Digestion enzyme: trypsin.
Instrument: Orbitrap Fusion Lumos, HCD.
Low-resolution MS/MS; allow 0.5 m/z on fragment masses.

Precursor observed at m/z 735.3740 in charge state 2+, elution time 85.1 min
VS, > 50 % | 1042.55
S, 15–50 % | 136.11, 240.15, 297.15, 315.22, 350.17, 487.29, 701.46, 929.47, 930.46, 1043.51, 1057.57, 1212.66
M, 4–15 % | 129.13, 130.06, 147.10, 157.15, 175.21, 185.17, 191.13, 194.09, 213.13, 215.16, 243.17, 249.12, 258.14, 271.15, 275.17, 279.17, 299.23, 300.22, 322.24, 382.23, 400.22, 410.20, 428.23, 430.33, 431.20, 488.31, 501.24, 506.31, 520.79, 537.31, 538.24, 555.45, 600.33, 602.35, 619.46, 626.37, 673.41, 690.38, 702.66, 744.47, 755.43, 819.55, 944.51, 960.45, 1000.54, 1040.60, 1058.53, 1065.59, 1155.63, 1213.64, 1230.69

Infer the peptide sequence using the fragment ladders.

Charge 2+ and m/z 735.3740 put the neutral mass of the precursor at 1468.733 Da.

y ladder (C-terminus first), start = water + proton (19.018):
y1 175.21: +156.19 = R
y? 430.33: +255.12 = a gap that fits R + V (order open)
y? 487.29: +56.96 = G
y? 600.33: +113.04 = L/I
y? 701.46: +101.13 = T
y? 929.47: +228.01 = C(+125.05)
y? 1042.55: +113.08 = L/I
y? 1155.63: +113.08 = L/I
y? 1212.66: +57.03 = G
Step from the final y ion to the whole peptide (MH+): 257.08 = a gap that fits A + W, or E + K/Q, or R + T (order open)

In the b series, reading runs from the N-terminus and begins at a proton (1.007):
b2 258.14: +257.13 = a gap that fits A + W, or E + K/Q, or R + T (order open)
b3 315.22: +57.08 = G
b4 428.23: +113.01 = L/I
b? 1040.60: +612.37 = an unassigned stretch

That gives <gap 257.13>GLLC[+125.0477]TLG<gap 255.12>R; these steps do not settle the rest. Leu and Ile weigh the same, so both are written L.

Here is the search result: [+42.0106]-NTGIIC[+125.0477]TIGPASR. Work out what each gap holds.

257.13 = [+42.0106]-NT (calculated 257.101)
255.12 = PAS (calculated 255.122)
Its calculated mass is 1468.734 Da, and the precursor gives 1468.733.

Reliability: good, 85%
Ions assigned: y(1) +R = 175.21, y(4) +PAS = 430.33, y(5) +G = 487.29, y(6) +I = 600.33, y(7) +T = 701.46, y(8) +C[+125.0477] = 929.47, y(9) +I = 1042.55, y(10) +I = 1155.63, y(11) +G = 1212.66, b(2) +[+42.0106]-NT = 258.14, b(3) +G = 315.22, b(4) +I = 428.23, b(9) = 1040.60, b(2)-H2O = 240.15, b(3)-H2O = 297.15, b(4)-H2O = 410.20, a(1) = 129.13, a(4) = 400.22, y(8) isotope = 930.46, y(9) isotope = 1043.51, y(11) isotope = 1213.64